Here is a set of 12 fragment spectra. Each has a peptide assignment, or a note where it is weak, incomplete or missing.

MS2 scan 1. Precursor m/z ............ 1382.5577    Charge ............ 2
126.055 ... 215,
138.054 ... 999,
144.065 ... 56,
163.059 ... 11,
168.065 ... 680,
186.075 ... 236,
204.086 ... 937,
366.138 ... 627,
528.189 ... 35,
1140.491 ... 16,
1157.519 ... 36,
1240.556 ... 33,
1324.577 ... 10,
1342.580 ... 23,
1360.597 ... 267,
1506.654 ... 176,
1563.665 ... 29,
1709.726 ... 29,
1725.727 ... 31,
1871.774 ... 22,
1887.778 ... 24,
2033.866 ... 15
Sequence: no peptide assigned

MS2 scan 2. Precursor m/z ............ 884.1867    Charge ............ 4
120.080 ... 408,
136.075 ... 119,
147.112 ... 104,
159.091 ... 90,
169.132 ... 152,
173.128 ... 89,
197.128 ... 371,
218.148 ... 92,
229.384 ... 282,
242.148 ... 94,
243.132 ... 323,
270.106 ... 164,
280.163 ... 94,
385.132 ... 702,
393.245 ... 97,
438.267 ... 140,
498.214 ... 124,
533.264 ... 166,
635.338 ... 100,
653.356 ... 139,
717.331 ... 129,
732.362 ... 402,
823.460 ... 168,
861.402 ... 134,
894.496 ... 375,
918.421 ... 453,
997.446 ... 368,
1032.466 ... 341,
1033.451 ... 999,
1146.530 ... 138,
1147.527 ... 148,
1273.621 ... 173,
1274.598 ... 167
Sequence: unidentified

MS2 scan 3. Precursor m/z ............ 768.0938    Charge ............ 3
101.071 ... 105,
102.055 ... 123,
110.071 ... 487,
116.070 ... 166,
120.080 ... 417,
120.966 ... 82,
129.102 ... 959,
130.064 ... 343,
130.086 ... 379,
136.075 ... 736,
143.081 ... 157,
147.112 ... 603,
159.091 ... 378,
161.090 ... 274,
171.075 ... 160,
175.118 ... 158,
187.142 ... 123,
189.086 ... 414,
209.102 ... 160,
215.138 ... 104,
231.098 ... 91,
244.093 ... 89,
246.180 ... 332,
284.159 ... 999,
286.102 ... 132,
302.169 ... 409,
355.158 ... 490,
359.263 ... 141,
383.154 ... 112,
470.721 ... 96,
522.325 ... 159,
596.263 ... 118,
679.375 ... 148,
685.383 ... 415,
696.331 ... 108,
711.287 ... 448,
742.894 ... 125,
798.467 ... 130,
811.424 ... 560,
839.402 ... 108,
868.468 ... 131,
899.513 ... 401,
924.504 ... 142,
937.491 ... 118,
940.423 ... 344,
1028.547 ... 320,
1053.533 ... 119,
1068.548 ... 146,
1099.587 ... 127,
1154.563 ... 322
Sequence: none found

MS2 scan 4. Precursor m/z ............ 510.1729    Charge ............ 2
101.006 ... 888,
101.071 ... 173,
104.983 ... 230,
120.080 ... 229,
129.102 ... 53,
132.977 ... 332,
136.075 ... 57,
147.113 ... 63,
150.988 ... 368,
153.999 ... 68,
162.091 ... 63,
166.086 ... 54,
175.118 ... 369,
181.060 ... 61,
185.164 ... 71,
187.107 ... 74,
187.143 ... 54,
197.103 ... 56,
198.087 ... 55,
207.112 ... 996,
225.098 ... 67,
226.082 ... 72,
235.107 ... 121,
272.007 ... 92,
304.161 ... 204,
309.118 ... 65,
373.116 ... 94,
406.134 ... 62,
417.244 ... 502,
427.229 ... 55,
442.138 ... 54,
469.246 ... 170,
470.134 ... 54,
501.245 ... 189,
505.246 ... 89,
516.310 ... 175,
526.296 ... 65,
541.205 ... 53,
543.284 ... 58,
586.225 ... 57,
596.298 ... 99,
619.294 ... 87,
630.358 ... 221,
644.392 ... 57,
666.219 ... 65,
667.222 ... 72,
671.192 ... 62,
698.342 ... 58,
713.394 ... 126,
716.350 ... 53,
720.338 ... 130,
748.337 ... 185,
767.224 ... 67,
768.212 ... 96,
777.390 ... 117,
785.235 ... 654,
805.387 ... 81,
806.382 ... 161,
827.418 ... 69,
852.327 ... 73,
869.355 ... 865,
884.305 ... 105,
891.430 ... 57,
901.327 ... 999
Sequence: no peptide assigned

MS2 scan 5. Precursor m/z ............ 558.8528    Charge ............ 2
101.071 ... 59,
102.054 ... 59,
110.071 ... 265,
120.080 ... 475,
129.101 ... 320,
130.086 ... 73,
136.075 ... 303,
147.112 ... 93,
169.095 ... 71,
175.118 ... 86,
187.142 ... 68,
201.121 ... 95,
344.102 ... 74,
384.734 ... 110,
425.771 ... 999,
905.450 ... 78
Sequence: unknown

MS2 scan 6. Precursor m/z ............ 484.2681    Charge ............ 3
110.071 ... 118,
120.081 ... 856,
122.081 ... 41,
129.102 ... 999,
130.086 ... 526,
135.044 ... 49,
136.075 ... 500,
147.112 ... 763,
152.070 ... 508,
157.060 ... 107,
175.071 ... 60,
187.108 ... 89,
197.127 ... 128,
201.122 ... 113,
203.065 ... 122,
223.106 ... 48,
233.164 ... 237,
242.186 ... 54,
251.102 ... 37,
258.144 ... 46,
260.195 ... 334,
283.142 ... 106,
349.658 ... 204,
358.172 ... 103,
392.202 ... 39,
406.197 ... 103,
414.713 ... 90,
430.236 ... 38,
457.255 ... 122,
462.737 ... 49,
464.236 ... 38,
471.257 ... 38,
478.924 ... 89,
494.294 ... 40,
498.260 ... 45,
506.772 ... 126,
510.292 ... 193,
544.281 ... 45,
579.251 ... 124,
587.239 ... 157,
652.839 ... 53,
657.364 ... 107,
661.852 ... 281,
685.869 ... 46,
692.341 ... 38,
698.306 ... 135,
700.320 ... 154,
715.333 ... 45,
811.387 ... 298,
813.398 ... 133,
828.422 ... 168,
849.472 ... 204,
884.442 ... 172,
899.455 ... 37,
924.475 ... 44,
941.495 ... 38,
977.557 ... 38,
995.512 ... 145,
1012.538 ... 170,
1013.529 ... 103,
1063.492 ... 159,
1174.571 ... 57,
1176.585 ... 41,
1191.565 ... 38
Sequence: unassigned

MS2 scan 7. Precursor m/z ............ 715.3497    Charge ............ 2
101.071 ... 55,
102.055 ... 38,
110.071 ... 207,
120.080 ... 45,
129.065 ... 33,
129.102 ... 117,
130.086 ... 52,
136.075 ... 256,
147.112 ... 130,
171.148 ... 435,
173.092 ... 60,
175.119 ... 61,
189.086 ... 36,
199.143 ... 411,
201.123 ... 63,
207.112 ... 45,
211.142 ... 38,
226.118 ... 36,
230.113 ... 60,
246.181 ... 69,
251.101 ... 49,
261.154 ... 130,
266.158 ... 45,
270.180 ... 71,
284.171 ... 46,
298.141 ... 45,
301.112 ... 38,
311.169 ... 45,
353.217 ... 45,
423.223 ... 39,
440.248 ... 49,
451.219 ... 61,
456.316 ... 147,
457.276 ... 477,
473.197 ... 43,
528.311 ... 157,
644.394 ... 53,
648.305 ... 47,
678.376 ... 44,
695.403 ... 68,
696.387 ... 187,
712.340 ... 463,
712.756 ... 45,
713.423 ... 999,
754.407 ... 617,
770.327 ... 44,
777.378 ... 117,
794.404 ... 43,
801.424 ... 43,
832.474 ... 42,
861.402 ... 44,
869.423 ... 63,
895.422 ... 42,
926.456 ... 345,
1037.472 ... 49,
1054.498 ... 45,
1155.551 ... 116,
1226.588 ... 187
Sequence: no peptide assigned

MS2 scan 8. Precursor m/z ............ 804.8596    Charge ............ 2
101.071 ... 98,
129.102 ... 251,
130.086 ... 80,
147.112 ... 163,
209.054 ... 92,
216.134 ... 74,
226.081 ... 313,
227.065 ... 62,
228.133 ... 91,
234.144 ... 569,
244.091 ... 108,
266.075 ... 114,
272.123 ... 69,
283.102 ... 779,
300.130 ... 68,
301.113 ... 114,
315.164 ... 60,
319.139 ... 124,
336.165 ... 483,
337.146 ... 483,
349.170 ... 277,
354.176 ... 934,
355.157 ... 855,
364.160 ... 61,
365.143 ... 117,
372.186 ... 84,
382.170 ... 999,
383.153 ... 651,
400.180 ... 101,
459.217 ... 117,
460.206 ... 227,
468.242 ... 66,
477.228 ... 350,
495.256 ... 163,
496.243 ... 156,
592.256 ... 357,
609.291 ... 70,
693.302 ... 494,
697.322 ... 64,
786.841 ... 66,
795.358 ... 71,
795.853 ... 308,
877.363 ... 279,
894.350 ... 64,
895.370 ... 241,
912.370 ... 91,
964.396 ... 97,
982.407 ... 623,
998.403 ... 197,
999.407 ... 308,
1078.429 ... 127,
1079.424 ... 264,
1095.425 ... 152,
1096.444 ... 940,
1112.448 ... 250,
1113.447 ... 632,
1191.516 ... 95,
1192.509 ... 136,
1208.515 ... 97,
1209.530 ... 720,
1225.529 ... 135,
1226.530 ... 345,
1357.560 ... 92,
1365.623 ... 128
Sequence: not identified

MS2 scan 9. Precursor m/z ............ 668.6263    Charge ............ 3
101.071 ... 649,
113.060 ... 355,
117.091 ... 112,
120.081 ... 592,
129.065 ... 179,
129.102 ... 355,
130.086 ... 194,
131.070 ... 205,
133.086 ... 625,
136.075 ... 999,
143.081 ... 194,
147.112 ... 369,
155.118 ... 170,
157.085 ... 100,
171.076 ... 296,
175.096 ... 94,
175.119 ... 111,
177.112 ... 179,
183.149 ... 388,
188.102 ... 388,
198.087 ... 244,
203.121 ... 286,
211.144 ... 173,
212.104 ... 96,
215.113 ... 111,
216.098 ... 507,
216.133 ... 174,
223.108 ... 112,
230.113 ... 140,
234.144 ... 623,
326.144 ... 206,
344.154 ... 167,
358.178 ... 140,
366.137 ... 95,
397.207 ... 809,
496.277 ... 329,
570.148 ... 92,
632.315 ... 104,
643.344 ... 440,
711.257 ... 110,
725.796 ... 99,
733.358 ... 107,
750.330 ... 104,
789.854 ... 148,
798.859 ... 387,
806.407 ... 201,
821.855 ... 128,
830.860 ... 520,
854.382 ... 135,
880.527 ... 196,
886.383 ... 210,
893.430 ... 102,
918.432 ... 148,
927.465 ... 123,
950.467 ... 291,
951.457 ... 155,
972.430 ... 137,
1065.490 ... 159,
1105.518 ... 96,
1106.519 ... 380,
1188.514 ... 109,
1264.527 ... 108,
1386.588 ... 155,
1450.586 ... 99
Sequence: no peptide assigned

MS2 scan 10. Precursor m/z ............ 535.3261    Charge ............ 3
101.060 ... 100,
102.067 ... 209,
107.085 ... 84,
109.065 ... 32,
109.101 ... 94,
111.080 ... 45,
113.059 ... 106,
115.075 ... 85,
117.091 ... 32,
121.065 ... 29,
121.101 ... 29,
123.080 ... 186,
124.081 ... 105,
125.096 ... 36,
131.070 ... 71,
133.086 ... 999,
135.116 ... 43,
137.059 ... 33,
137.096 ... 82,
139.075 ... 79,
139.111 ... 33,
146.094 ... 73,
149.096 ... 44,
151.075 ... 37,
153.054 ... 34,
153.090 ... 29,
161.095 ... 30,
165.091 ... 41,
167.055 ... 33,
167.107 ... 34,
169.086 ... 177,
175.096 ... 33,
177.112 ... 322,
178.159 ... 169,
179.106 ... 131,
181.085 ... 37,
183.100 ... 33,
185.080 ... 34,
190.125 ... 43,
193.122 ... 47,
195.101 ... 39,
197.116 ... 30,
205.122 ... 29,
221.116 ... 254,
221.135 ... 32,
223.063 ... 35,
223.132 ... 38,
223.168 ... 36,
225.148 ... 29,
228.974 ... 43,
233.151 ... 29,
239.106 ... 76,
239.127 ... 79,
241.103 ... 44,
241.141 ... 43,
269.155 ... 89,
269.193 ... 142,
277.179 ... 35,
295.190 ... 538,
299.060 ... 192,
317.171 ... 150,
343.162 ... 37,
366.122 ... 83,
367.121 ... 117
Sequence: no confident match

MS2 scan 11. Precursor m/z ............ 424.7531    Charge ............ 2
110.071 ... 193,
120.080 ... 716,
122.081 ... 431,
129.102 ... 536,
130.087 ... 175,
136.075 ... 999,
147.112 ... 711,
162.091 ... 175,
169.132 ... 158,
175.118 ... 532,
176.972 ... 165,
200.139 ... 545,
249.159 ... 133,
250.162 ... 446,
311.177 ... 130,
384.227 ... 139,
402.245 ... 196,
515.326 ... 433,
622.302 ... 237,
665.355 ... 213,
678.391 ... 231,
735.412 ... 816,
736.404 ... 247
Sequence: LGYIQVR - 0.95
Assignments: 175.118 [y1]; 402.245 [y3]; 515.326 [y4]; 678.391 [y5]; 735.412 [y6]; 136.075 [imm(Y)]

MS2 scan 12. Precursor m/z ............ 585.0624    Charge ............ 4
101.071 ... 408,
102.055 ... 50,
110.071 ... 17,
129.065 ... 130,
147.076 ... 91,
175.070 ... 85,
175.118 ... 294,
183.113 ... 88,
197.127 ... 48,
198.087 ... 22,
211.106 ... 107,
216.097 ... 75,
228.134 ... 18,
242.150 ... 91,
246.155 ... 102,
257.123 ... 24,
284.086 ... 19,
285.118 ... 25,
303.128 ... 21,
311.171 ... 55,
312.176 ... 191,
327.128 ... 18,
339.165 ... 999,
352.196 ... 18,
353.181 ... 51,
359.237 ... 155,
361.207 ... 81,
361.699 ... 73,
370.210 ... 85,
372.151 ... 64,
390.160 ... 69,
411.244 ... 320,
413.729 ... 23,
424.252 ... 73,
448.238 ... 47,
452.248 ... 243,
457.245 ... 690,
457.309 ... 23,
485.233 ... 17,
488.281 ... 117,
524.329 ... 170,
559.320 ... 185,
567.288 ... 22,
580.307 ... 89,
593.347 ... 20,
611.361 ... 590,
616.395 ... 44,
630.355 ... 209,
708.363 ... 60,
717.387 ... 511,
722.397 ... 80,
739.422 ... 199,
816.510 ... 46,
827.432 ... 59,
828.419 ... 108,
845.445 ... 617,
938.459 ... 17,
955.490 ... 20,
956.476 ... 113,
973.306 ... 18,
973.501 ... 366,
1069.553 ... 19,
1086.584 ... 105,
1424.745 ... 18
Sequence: not identified

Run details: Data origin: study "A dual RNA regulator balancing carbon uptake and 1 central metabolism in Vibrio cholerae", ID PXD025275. The sample analysed here came from Vibrio cholerae O1 biovar El Tor str. N16961. Co-immunoprecipitation proteomics to identify proteins binding the small protein VcdP in Vibrio cholerae. Wild-type cells carrying an empty vector control or a SPA-tagged VcdP over-expression plasmid were pulled down with anti-FLAG antibody, in three replicates each. Sample conditions: material: cell lysate immunoprecipitate; genotype: wild type with empty vector control; treatment: anti-FLAG pull-down; medium: LB; time: mid-log phase. Protease for the digest: trypsin. Which instrument and fragmentation? Q Exactive Plus and HCD.